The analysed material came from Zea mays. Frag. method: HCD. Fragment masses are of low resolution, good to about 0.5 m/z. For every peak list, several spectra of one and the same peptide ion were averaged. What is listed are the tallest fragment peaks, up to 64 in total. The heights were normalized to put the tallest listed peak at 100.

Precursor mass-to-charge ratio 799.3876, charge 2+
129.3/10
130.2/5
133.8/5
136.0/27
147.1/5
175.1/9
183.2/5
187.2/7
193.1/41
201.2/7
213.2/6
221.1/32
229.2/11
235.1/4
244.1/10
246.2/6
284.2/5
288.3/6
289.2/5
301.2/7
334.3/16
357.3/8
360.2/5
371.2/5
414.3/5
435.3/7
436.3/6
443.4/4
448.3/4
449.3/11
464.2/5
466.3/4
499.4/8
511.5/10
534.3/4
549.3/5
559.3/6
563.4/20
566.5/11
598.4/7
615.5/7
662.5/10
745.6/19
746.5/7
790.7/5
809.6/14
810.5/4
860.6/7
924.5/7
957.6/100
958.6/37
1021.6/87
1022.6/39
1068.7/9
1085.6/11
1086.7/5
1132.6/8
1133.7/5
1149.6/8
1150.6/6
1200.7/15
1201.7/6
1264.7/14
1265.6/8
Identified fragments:
  175.1 y1 +R
  288.3 y2 +L
  435.3 y3 +M(ox)
  563.4 y4 +Q
  662.5 y5 +V
  809.6 y6 +F
  924.5 y7 +D
  1021.6 y8 +P
  511.5 y8²⁺
  1149.6 y9 +Q
  1264.7 y10 +D
  221.1 b2 +GY
  334.3 b3 +L
  449.3 b4 +D
  1132.6 y9-NH3
  566.5 y9-H2O²⁺
  559.3 b5-H2O
  193.1 a2
  549.3 a5
  136.0 imm Y
  810.5 y6+i
  1022.6 y8+i
  1133.7 y9-NH3+i
  1150.6 y9+i
  1265.6 y10+i
ID: GYLDQPDFVQM(ox)LR
Probability correct: 99%
Not ruled out: none
Modified residues: oxidation on M11 | Molecular formula: C71H108N18O22S | Matched intensity: 51% | Cleavages seen: 11 of 12 | Order taken from the database: G1-Y2